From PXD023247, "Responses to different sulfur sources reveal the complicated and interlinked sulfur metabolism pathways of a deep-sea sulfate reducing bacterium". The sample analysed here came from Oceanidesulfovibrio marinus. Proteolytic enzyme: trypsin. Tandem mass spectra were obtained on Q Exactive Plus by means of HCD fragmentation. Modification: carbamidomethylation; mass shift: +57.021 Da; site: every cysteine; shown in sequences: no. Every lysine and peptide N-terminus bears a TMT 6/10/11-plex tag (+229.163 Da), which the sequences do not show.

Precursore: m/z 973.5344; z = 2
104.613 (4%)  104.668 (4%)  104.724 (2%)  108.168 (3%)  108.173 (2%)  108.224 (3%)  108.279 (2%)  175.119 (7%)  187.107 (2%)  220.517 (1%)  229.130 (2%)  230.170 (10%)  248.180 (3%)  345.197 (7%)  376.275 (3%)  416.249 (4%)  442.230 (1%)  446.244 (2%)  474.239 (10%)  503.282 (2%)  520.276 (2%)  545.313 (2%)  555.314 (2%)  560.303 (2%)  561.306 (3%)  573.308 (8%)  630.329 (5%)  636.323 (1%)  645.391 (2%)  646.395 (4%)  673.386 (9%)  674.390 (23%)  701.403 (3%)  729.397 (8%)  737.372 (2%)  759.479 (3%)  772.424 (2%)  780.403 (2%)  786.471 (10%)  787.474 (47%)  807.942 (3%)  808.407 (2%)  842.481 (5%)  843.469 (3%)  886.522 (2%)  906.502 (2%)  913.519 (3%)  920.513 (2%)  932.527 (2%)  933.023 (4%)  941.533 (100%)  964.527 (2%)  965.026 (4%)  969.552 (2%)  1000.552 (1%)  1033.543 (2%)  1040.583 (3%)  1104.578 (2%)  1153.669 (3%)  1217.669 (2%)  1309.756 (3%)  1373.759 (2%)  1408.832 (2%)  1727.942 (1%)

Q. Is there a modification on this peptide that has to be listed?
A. Yes, oxidation on M13.

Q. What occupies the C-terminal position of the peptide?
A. Arginine, written R.

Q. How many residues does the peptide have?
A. 16 residues long.

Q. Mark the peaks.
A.
175.119 y1
230.170 cleaved tag
345.197 b1
446.244 a2
474.239 b2
545.313 a3
573.308 b3
630.329 b4
701.403 a5
729.397 b5
842.481 b6
913.519 b7
941.533 p-CH4SO^2+
964.527 p-H2O^2+
965.026 p-NH3^2+
969.552 y9-CH4SO
1000.552 b8
1033.543 y9
1040.583 y10-CH4SO
1104.578 y10
1153.669 y11-CH4SO
1217.669 y11
1309.756 y13-CH4SO
1373.759 y13
1408.832 y14-CH4SO

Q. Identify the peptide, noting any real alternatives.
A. DEVGVLASALNNM[Oxidation]VLR
Conf.: 0.99
Other candidates: none

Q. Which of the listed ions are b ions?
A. b1, b2, b3, b4, b5, b6, b7 and b8.